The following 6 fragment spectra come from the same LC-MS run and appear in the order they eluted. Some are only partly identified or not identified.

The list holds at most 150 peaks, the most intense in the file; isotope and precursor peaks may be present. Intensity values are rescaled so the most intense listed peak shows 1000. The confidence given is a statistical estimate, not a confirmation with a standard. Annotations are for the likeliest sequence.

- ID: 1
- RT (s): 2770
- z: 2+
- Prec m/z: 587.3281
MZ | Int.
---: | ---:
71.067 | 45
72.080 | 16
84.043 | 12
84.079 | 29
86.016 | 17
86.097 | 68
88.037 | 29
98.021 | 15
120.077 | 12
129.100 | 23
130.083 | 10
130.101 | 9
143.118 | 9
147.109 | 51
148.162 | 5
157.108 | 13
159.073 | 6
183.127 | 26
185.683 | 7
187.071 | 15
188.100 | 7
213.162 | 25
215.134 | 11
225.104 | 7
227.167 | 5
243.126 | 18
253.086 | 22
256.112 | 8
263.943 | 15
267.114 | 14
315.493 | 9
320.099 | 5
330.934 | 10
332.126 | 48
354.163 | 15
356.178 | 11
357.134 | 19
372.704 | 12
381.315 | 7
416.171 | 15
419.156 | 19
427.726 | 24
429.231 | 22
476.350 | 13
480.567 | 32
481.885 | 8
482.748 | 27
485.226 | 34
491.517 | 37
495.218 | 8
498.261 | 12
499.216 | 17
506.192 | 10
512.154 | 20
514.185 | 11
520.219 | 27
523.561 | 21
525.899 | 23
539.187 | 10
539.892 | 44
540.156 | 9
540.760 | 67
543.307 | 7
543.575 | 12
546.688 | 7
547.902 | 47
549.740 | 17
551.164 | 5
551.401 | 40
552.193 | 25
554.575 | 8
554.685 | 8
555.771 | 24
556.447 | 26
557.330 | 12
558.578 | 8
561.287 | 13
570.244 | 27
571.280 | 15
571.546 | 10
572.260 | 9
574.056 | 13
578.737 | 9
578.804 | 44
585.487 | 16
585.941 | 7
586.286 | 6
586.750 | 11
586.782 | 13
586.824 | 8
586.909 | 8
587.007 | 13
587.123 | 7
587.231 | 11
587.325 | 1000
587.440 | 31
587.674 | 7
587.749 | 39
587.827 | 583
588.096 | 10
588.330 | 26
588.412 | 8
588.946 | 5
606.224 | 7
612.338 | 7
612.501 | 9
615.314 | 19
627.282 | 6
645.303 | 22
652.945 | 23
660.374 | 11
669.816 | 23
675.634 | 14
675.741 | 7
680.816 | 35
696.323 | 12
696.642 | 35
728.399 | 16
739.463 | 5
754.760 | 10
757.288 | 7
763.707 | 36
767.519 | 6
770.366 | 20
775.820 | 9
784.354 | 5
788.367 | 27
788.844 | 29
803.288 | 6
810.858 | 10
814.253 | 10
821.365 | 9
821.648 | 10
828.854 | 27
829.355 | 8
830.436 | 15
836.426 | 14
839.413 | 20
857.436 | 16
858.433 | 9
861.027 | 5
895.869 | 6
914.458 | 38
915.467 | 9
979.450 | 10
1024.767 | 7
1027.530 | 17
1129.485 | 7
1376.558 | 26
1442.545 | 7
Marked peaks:
615.314	b5
728.399	b6
857.436	b7
914.458	b8
1027.530	b9
429.231	y4-NH3
839.413	b7-H2O
578.804	precursor-NH3²⁺
587.325	precursor²⁺
84.079	immonium K-NH3
86.097	immonium L/I
858.433	b7 13C
915.467	b8 13C
Matches:
* RDELTLEGIK | low, 45%

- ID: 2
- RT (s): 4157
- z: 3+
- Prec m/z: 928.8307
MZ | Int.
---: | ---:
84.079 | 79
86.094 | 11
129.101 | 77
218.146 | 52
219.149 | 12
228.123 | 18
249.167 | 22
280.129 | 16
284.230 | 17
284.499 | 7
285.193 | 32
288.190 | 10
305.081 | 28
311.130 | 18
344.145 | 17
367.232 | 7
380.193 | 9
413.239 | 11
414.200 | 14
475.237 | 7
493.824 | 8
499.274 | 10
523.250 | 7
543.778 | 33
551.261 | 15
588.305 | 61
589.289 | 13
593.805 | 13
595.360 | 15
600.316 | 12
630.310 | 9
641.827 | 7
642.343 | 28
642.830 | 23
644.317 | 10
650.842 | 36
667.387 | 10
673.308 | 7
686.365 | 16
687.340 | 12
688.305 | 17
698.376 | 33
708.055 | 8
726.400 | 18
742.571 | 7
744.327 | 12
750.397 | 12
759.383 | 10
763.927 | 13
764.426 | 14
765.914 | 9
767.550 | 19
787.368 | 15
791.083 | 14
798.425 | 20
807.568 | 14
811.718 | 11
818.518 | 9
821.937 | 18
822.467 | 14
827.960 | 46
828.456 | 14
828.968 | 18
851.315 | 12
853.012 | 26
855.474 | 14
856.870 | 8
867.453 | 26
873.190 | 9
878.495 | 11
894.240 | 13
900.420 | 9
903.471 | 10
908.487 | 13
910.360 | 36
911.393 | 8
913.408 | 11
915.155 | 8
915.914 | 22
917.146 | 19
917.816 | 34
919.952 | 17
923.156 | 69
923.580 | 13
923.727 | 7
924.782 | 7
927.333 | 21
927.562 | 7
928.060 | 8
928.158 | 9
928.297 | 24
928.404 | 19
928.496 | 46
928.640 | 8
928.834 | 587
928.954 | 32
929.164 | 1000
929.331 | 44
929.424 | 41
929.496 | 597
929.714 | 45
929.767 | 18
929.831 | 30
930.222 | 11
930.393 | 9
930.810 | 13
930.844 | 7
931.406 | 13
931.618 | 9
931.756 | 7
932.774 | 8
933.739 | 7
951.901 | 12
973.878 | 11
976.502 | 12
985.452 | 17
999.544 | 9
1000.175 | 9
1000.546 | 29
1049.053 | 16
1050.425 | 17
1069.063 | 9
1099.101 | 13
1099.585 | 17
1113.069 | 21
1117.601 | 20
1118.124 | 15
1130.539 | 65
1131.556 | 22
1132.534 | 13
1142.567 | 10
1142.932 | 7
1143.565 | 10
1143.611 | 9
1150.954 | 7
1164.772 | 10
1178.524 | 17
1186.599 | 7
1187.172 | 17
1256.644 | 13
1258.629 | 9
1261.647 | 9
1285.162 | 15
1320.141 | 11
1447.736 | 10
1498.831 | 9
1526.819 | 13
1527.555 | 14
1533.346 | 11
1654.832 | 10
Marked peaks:
218.146	y2
588.305	y6
1130.539	y11
1258.629	y12
686.365	y13²⁺
821.937	y16²⁺
999.544	y19²⁺
1117.601	y21²⁺
867.453	y24³⁺
414.200	b4
551.261	b5
688.305	b6
787.368	b7
1142.567	b10
600.316	b11²⁺
650.842	b12²⁺
1526.819	b14
763.927	b14²⁺
827.960	b15²⁺
1099.101	b20²⁺
129.101	y1-H2O
641.827	b12-H2O²⁺
698.376	b13-H2O²⁺
759.383	a7
1498.831	a14
923.156	precursor-NH3³⁺
413.239	int(LLEG)
84.079	immonium K-NH3
86.094	immonium L/I
219.149	y2 13C
764.426	b14²⁺ 13C
828.456	b15²⁺ 13C
1143.565	b10 13C
Matches:
* ALNDHHVLLEGTLLKPNMVTPGSEAK | high, 90%
Monoisotopic mass: 2783.4640 Da
Cleavages seen: 13 of 25

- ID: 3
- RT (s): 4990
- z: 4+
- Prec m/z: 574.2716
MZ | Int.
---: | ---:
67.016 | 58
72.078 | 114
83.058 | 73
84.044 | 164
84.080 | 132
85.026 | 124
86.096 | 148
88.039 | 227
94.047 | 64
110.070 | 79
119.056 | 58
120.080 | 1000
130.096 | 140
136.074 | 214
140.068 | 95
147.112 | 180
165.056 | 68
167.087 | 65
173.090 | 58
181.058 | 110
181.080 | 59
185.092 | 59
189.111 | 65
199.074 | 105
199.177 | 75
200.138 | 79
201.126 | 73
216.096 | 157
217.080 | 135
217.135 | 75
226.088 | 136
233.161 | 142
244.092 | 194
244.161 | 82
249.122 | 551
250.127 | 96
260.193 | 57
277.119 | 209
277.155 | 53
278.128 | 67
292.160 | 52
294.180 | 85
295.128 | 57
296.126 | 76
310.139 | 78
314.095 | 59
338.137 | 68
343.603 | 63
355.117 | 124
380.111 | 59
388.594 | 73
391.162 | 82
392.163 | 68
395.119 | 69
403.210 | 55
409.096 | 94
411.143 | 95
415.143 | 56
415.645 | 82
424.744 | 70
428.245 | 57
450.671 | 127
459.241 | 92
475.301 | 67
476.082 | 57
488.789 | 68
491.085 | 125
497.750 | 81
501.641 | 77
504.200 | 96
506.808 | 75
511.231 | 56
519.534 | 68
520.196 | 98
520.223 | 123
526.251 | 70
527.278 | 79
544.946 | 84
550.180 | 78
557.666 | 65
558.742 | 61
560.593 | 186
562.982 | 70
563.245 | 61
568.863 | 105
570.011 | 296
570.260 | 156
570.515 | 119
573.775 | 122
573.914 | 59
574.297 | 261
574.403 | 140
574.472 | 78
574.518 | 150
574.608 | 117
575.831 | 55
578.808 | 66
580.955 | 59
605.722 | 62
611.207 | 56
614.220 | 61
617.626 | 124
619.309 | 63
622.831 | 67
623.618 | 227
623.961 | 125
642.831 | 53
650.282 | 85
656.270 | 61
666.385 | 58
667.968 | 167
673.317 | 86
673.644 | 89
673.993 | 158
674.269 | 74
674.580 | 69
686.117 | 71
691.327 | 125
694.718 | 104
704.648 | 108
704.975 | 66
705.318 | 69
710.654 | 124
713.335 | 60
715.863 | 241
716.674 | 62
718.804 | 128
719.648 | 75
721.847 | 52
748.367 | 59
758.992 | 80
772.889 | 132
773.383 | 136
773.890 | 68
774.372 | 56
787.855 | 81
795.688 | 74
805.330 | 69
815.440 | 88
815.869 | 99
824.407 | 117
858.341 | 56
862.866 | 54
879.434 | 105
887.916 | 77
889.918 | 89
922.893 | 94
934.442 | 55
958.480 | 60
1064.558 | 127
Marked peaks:
147.112	y1
294.180	y2
459.241	y7²⁺
1064.558	y8
715.863	y12²⁺
772.889	y13²⁺
887.916	y15²⁺
673.317	y17³⁺
277.119	b2
391.162	b3
520.196	b4
277.155	y2-NH3
879.434	y15-NH3²⁺
249.122	a2
570.011	precursor-NH3⁴⁺
511.231	int(LEHM)
84.044	immonium E-H2O
84.080	immonium K-NH3
86.096	immonium L/I
110.070	immonium H
120.080	immonium F
250.127	a2 13C
570.260	precursor-NH3⁴⁺ 13C
570.515	precursor-NH3⁴⁺ 13C2
773.383	y13²⁺ 13C
773.890	y13²⁺ 13C2
Matches:
* FENEETNGTAHFLEHMIFK | very high, 99%
Monoisotopic mass: 2293.0474 Da
Cleavages seen: 9 of 18

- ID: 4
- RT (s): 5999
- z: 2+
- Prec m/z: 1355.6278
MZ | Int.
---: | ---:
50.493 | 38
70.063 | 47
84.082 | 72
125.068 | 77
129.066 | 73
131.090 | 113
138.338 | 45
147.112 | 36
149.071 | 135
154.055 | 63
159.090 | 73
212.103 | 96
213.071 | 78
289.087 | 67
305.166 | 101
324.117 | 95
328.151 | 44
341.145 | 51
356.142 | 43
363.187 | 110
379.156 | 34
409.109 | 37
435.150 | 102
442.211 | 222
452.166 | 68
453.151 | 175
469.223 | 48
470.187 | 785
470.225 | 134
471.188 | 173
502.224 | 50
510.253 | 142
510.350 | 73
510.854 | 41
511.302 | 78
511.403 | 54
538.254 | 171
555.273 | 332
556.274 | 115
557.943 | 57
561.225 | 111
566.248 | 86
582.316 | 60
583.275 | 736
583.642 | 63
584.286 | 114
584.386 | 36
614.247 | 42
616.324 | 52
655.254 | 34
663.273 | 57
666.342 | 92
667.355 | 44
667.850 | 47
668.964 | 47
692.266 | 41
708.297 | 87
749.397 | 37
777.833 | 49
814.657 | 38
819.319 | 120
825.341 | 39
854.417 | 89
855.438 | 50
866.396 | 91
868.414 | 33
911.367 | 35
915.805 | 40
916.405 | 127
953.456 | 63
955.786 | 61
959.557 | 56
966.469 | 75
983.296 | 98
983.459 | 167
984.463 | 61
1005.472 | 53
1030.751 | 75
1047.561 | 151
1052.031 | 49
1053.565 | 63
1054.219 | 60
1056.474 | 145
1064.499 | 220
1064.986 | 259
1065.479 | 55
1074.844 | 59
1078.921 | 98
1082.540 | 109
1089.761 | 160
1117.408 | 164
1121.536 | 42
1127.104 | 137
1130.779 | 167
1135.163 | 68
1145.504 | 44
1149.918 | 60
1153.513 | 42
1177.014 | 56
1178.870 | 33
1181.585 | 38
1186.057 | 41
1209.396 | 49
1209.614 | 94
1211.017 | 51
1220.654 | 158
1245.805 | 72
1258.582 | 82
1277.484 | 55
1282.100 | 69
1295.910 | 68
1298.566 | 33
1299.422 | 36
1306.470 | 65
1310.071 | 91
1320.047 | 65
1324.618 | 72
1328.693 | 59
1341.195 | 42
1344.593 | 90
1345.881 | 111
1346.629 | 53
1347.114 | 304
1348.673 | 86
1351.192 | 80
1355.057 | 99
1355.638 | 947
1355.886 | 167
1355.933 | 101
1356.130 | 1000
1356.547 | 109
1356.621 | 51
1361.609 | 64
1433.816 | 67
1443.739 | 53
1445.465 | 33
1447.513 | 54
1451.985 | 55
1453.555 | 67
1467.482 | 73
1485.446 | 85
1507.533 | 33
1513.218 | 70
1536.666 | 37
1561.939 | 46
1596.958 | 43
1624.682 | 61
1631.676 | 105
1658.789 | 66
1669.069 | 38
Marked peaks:
147.112	y1
363.187	y3
510.253	y4
666.342	y6
854.417	y8
983.459	y9
1082.540	y10
1181.585	y11
1328.693	y12
1658.789	y16
1064.499	y20²⁺
212.103	b2
341.145	b3
470.187	b4
583.275	b5
866.396	b7
324.117	b3-NH3
566.248	b5-NH3
555.273	a5
1346.629	precursor-H2O²⁺
1347.114	precursor-NH3²⁺
356.142	int(PEE)
70.063	immonium P
84.082	immonium K-NH3
159.090	immonium W
471.188	b4 13C
556.274	a5 13C
984.463	y9 13C
Matches:
* NPEEIPWGESGADFVVESTGVFTDK | very high, 99%
Monoisotopic mass: 2709.2446 Da
Cleavages seen: 15 of 24

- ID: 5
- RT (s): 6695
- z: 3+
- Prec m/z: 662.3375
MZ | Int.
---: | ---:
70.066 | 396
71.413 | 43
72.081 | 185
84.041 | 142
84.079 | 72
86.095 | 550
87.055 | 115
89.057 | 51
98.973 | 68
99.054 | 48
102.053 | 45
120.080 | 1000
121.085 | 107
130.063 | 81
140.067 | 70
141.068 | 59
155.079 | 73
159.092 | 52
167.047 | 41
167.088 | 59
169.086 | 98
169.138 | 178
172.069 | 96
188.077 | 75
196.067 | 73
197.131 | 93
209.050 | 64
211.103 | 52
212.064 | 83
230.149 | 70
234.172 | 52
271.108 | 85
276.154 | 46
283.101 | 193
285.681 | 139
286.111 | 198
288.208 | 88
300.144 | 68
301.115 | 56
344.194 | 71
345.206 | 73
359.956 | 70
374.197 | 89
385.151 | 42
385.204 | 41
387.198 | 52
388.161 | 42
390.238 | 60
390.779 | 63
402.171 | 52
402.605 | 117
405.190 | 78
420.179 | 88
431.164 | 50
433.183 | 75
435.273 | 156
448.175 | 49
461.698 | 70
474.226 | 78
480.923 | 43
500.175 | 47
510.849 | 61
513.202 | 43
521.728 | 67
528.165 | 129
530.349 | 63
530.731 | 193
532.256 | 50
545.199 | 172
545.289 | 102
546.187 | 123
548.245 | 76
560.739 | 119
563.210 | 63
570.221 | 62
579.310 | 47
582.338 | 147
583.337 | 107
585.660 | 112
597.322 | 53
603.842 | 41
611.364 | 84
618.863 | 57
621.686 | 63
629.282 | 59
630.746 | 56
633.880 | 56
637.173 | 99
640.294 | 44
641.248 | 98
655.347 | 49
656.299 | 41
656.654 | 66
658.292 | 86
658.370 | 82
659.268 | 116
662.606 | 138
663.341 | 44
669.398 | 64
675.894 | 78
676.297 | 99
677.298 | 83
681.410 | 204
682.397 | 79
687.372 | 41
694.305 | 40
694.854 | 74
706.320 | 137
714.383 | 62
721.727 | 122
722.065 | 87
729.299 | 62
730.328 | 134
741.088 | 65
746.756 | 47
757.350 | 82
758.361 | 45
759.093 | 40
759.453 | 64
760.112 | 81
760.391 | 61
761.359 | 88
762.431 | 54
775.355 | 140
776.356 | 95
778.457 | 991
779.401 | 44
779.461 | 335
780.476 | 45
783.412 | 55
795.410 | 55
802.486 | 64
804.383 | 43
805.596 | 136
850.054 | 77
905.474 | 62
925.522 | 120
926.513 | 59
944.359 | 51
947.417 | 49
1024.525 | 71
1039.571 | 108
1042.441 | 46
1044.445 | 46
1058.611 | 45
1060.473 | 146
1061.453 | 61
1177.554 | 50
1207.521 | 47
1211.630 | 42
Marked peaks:
288.208	y2
435.273	y3
582.338	y4
681.410	y5
778.457	y6
925.522	y7
1039.571	y8
655.347	y11²⁺
301.115	b3
448.175	b4
563.210	b5
676.297	b6
775.355	b7
1060.473	b10
1207.521	b11
283.101	b3-H2O
431.164	b4-NH3
545.199	b5-H2O
546.187	b5-NH3
658.292	b6-H2O
659.268	b6-NH3
757.350	b7-H2O
1042.441	b10-H2O
102.053	a1
656.654	precursor-NH3³⁺
433.183	int(GNNF)
70.066	immonium P
72.081	immonium V
86.095	immonium L/I
87.055	immonium N
120.080	immonium F
121.085	immonium F 13C
583.337	y4 13C
677.298	b6 13C
776.356	b7 13C
779.461	y6 13C
Matches:
* EGNFDIVGNNFPVFFIR | moderate, 65%
* EGNFDLVGNNFPVFFIR | very low, 30%
These differ only by I and L, which have the same mass.

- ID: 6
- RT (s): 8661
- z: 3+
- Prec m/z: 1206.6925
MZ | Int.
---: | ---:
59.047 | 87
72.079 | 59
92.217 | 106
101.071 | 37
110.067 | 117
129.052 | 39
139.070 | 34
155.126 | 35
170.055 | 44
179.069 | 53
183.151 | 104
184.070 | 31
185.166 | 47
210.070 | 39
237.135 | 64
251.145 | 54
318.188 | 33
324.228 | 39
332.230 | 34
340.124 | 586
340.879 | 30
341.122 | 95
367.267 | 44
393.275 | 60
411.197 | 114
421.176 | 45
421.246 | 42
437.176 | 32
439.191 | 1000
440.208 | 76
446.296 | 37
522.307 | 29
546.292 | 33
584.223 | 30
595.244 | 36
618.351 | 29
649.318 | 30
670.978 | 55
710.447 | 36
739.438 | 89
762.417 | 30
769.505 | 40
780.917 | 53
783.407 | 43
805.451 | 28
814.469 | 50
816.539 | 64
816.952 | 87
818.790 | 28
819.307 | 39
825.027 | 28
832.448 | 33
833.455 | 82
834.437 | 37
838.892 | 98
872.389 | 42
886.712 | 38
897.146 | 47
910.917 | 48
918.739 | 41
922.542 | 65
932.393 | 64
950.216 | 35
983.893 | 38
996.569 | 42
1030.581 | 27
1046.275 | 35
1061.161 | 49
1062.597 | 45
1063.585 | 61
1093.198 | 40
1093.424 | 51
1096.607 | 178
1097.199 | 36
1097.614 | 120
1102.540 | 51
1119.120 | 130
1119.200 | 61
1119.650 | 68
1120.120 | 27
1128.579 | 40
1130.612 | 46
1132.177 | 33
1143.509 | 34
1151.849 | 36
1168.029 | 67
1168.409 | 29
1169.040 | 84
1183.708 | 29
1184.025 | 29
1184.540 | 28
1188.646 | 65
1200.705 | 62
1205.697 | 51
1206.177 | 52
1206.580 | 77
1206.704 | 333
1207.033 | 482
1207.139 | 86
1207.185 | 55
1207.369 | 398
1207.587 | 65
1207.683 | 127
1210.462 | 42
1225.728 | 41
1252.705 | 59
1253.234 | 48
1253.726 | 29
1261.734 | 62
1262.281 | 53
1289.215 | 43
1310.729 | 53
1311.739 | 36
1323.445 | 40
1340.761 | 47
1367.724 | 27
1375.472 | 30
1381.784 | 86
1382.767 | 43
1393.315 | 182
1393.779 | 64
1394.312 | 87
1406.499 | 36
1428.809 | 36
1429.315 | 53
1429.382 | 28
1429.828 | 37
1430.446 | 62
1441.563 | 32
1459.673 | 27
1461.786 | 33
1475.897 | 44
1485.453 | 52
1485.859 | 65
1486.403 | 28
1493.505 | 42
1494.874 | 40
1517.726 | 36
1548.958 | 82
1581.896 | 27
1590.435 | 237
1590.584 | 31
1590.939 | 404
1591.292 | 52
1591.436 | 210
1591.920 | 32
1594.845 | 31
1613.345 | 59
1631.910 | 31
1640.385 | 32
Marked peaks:
1096.607	y11
1381.784	y14
1494.874	y15
1631.910	y16
922.542	y18²⁺
1393.315	y27²⁺
1428.809	y28²⁺
1590.435	y31²⁺
340.124	b3
439.191	b4
649.318	b6
762.417	b7
833.455	b8
522.307	b10²⁺
1310.729	b13
814.469	b16²⁺
1062.597	b20²⁺
1261.734	b24²⁺
1581.896	y31-NH3²⁺
421.176	b4-H2O
618.351	b12-H2O²⁺
805.451	b16-H2O²⁺
1252.705	b24-H2O²⁺
411.197	a4
1200.705	precursor-H2O³⁺
324.228	int(PIL)
72.079	immonium V
1097.614	y11 13C
1311.739	b13 13C
1429.315	y28²⁺ 13C
1429.828	y28²⁺ 13C2
1590.939	y31²⁺ 13C
1591.436	y31²⁺ 13C2
Matches:
* DSHVPILAPLPIGFAVFLVHLATIPITGTGINPAR | high, 90%
Monoisotopic mass: 3617.0497 Da
Cleavages seen: 13 of 34

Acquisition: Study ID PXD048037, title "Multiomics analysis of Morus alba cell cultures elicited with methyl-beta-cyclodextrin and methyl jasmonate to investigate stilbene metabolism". Sample from Morus alba. Sample conditions: material: suspension culture cells; extract: total protein, phenol extraction, tryptic digest. The digestion used trypsin. MS/MS on 6550 iFunnel Q-TOF LC/MS, fragmentation by CID.